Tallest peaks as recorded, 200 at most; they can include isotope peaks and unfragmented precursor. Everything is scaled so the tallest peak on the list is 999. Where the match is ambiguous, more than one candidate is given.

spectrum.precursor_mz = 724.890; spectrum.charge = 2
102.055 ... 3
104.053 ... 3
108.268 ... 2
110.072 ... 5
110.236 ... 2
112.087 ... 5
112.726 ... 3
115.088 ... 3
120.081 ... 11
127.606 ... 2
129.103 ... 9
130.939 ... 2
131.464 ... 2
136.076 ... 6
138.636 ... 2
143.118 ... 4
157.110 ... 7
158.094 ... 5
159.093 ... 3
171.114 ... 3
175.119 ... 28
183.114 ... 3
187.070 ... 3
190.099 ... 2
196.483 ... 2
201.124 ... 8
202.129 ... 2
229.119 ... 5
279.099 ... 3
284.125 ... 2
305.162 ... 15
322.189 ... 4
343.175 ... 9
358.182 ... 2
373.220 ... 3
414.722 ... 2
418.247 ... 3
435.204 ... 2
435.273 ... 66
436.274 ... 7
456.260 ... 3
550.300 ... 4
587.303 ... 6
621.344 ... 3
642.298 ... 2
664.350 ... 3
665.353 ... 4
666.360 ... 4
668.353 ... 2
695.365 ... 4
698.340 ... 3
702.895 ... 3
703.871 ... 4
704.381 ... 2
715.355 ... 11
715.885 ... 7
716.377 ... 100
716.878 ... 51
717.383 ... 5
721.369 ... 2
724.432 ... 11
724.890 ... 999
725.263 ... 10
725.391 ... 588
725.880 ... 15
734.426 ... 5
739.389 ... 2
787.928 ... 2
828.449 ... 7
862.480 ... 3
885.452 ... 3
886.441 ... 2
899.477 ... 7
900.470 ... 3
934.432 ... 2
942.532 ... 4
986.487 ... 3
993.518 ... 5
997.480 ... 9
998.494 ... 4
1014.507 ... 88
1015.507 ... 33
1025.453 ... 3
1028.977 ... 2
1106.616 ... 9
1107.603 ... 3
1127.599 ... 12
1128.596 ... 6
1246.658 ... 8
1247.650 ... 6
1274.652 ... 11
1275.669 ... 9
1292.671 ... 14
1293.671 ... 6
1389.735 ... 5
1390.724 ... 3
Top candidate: RGEIMQIADIFR
Estimated confidence: near certain
Stretches of unproven order: G2-E3
Labelled peaks: immonium E at 102.055 | immonium M at 104.053 | immonium R-NH3 at 112.087 | immonium F at 120.081 | y1-H2O at 157.110 | y1-NH3 at 158.094 | y1 at 175.119 | internal GE at 187.070 | internal DI-CO at 201.124 | internal DI-CO isotope at 202.129 | internal DI at 229.119 | y2-NH3 at 305.162 | y2 at 322.189 | b3 at 343.175 | b6++ at 358.182 | b7++ at 414.722 | y3-NH3 at 418.247 | y3 at 435.273 | y3 isotope at 436.274 | b4 at 456.260 | y4 at 550.300 | b5 at 587.303 | y5 at 621.344 | b6-NH3 at 698.340 | b6 at 715.355 | parent-H2O++ at 715.885 | parent-NH3++ at 716.377 | parent-NH3++ isotope at 716.878 | parent-NH3++ 2nd isotope at 717.383 | parent++ at 724.890 | parent++ isotope at 725.391 | y6 at 734.426 | b7 at 828.449 | y7 at 862.480 | b8 at 899.477 | y8 at 993.518 | b9-NH3 at 997.480 | b9 at 1014.507 | b9 isotope at 1015.507 | y9 at 1106.616 | b10 at 1127.599 | b10 isotope at 1128.596 | a11 at 1246.658 | a11 isotope at 1247.650 | b11 at 1274.652 | y11 at 1292.671 | y11 isotope at 1293.671

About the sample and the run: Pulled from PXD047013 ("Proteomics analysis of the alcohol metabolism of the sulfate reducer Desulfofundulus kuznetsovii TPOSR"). The analysed material came from Desulfofundulus sp. TPOSR. Conditions of this sample: strain: TPOSR (DSM 110707); genome: GCF_011393055.1; material: cells; treatment: lactate (20 mM) as electron donor; time: mid-exponential phase. Digested with trypsin. Instrument and fragmentation method: Orbitrap Exploris 480, HCD.